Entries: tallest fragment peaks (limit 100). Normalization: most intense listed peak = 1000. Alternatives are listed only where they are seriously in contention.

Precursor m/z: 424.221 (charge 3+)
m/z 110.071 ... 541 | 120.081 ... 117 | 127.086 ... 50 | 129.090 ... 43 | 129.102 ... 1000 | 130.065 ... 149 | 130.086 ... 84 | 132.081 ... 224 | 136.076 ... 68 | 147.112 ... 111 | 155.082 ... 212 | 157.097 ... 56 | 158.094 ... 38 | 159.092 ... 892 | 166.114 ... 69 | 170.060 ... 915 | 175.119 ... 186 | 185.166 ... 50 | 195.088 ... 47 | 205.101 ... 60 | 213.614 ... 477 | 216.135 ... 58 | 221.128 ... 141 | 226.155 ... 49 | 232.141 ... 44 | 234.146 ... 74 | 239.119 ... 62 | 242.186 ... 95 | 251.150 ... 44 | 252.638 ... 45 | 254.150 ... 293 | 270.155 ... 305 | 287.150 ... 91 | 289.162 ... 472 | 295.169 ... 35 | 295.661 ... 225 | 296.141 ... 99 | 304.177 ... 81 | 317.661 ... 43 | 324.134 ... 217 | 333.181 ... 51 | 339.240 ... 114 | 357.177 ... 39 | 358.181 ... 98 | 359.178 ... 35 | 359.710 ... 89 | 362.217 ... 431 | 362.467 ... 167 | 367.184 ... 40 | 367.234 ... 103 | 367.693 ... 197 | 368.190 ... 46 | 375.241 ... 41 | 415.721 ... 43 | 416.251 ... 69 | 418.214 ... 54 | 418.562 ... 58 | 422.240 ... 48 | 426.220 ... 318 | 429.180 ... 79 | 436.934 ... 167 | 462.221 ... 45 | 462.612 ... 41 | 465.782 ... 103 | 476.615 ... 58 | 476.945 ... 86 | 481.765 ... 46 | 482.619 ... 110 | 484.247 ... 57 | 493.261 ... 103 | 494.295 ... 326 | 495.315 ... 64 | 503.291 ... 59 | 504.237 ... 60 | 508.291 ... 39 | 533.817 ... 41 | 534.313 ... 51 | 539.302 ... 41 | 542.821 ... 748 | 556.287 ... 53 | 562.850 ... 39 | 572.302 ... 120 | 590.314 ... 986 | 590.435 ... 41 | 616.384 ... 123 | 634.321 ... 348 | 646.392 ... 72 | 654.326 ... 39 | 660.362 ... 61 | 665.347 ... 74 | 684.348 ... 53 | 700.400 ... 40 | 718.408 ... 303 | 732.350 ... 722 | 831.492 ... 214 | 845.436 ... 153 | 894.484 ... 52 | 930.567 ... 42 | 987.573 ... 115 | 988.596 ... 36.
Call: FRPCIDLHGGR
Confidence: 99%
Intensity explained: 25%
Bond coverage: 8 of 10
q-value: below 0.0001
Protein match: Phosphoribosylformimino-5-aminoimidazole carboxamide ribotide isomerase (Amuc_1457, B2UL06)
Location: 4-14
Taxon: Akkermansia muciniphila
Order taken from the database: F1-R2, P3-C4
What each peak is:
- 110.07: Imm-H
- 120.08: Imm-F
- 158.09: y(1)-NH3
- 175.12: y(1)
- 205.10: y(4)-NH3(2+)
- 213.61: y(4)(2+)
- 232.14: y(2)
- 270.16: y(5)(2+)
- 287.15: b(2)-NH3
- 289.16: y(3)
- 304.18: b(2)
- 418.21: p-H2O(3+)
- 426.22: y(4)
- 429.18: internal PCID
- 484.25: y(9)(2+)
- 504.24: b(4)
- 539.30: y(5)
- 654.33: y(6)
- 732.35: b(6)
- 845.44: b(7)
Probably mixed in: WPGVIKPGTTSK, charge 3, m/z 424.24; its peaks: y(1) 147.11, y(2) 234.15, y(5) 493.26, y(6) 590.31, y(7) 718.41, y(8) 831.49, y(9) 930.57

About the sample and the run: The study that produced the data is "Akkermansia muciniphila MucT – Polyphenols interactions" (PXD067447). Source species: Akkermansia muciniphila ATCC BAA-835. The sample: strain: MucT (ATCC BAA-835); material: cells; medium: basal medium; treatment: vehicle control; time: 21 h. Protease for the digest: trypsin. The spectra come from Orbitrap Exploris 480, and fragmentation was by HCD.